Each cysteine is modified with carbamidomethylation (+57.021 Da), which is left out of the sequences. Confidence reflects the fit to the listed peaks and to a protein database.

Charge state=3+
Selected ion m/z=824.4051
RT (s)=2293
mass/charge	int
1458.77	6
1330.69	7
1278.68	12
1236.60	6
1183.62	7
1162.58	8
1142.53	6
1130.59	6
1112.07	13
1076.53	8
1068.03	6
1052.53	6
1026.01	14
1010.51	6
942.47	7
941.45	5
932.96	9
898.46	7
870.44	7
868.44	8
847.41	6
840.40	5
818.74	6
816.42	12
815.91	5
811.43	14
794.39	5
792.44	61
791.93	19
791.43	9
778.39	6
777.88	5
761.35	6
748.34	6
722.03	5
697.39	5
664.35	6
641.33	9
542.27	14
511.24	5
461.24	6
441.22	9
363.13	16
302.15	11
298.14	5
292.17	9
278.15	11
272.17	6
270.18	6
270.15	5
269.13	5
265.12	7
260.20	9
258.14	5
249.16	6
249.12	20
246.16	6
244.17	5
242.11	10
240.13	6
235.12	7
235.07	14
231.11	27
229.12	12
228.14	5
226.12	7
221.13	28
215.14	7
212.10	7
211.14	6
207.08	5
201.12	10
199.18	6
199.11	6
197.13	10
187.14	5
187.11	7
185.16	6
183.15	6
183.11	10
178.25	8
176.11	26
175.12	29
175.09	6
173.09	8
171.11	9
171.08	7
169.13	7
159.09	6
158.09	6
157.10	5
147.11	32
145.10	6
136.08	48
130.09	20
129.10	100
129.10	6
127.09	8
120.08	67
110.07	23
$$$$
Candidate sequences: {"FTATSVEDYKFNKEGIVTYMK": 0.90}
Modifications: none | Precursor mass error: -6.3 ppm | Matched intensity: 44% | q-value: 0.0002 | Precursor neutral mass: 2470.193 Da
Marked peaks: F immonium = 120.08, y1-H2O = 129.10, y1-NH3 = 130.09, Y immonium = 136.08, y1 = 147.11, a2 = 221.13, b2-H2O = 231.11, b2 = 249.12, internal GIV = 270.18, y2 = 278.15, a3 = 292.17, b3-H2O = 302.15, y3 = 441.22, y4 = 542.27, y5 = 641.33, y7 = 811.43, p-NH3+++ = 818.74, y14++ = 868.44, y15++ = 932.96, y17++ = 1026.01, y18-NH3++ = 1068.03, y18++ = 1076.53, y19++ = 1112.07, b10 = 1142.53, y20++ = 1162.58

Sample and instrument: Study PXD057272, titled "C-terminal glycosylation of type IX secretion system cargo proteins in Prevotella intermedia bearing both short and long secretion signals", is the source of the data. The biological source of the sample is Prevotella intermedia ATCC 25611 = DSM 20706. Sample details: strain: ATCC 25611; medium: brain-heart infusion and tryptic soy broth with hemin, vitamin K and cysteine; time: 24 h growth. Protease for the digest: trypsin. MS instrument: Orbitrap Fusion Lumos.